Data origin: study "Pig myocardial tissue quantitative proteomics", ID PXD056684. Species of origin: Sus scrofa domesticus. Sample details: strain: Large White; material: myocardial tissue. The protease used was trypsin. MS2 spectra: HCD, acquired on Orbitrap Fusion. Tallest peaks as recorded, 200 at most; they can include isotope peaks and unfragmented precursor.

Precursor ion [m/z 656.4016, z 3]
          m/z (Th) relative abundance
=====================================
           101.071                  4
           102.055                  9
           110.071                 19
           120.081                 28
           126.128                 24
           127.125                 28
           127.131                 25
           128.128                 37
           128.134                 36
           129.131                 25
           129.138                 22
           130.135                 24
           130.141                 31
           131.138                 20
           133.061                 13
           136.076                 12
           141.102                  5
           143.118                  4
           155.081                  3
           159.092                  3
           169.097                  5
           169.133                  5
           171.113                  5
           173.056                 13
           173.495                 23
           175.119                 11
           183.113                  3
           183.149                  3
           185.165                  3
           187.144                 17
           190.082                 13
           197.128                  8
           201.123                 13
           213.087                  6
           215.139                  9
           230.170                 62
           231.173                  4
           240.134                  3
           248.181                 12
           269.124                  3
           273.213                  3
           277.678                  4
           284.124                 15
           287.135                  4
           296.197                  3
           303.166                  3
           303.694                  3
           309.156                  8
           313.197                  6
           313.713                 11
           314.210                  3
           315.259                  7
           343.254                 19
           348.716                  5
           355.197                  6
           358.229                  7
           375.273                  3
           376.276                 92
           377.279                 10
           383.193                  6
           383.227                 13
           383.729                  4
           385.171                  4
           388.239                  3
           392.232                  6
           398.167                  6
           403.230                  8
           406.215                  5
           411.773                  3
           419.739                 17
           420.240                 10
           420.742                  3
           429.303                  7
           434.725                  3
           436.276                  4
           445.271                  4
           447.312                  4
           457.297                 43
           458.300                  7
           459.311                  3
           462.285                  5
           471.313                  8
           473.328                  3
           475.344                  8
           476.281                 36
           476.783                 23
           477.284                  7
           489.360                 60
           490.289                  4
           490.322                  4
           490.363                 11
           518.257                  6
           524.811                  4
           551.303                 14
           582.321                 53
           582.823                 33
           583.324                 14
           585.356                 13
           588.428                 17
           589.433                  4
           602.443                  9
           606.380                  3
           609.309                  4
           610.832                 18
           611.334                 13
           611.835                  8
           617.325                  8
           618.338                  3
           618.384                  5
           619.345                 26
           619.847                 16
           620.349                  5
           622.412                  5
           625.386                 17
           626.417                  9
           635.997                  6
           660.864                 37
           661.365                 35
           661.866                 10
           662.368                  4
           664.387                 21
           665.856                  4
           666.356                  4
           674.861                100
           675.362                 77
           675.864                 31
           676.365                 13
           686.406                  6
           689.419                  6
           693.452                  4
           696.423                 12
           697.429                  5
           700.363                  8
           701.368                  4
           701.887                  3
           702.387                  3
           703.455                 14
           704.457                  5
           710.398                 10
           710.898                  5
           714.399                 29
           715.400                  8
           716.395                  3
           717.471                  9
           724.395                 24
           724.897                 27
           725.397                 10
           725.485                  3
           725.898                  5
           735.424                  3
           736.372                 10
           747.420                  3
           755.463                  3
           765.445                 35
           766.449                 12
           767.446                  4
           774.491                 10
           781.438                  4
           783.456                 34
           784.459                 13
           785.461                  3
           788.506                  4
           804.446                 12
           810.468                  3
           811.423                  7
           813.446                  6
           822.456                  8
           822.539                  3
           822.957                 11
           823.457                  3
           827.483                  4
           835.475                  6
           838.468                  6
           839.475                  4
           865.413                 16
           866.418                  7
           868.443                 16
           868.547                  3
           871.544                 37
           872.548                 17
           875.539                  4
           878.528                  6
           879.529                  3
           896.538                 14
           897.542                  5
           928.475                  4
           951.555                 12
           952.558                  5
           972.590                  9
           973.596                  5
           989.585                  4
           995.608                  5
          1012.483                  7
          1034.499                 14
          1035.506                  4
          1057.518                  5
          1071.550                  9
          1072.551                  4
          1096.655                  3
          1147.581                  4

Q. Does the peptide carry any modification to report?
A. Yes, this peptide has a TMT 6/10/11-plex tag on the N-terminus and a TMT 6/10/11-plex tag on K16.

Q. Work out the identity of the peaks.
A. 376.276 -> y1 +K[+229.1629], 489.360 -> y2 +I, 588.428 -> y3 +V, 703.455 -> y4 +D, 774.491 -> y5 +A, 871.544 -> y6 +P, 436.276 -> y6++, 972.590 -> y7 +T, 358.229 -> b2 +[+229.1629]-AG, 457.297 -> b3 +V, 625.386 -> b5 +PA, 696.423 -> b6 +A, 783.456 -> b7 +S, 896.538 -> b8 +L, 995.608 -> b9 +V, 1096.655 -> b10 +T, 765.445 -> b7-H2O, 878.528 -> b8-H2O, 273.213 -> a1, 429.303 -> a3, 755.463 -> a7, 868.547 -> a8, 240.134 -> internal PAA, 284.124 -> internal PAD, 296.197 -> internal LVT-H2O, 314.210 -> internal LVT, 383.193 -> internal PADV, 385.171 -> internal TPAD, 230.170 -> tag ion, 126.128 -> tag reporter, 127.125 -> tag reporter, 127.131 -> tag reporter, 128.128 -> tag reporter, 128.134 -> tag reporter, 129.131 -> tag reporter, 129.138 -> tag reporter, 130.135 -> tag reporter, 130.141 -> tag reporter, 131.138 -> tag reporter, 231.173 -> tag ion isotope, 377.279 -> y1 isotope, 458.300 -> b3 isotope, 490.363 -> y2 isotope, 589.433 -> y3 isotope, 697.429 -> b6 isotope, 704.457 -> y4 isotope, 766.449 -> b7-H2O isotope, 767.446 -> b7-H2O 2nd isotope, 784.459 -> b7 isotope, 785.461 -> b7 2nd isotope, 872.548 -> y6 isotope, 879.529 -> b8-H2O isotope, 897.542 -> b8 isotope, 973.596 -> y7 isotope

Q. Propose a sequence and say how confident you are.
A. [+229.1629]-AGVPAASLVTPADVIK[+229.1629]
Chance of being right: 99%

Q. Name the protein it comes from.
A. Solute carrier family 25 member 12 (SLC25A12, A0A8D1PGY1), residues 570 to 585.

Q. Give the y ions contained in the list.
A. y1, y2, y3, y4, y5, y6 and y7.

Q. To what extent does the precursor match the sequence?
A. Error -2.0 ppm vs. calculated m/z 656.4029.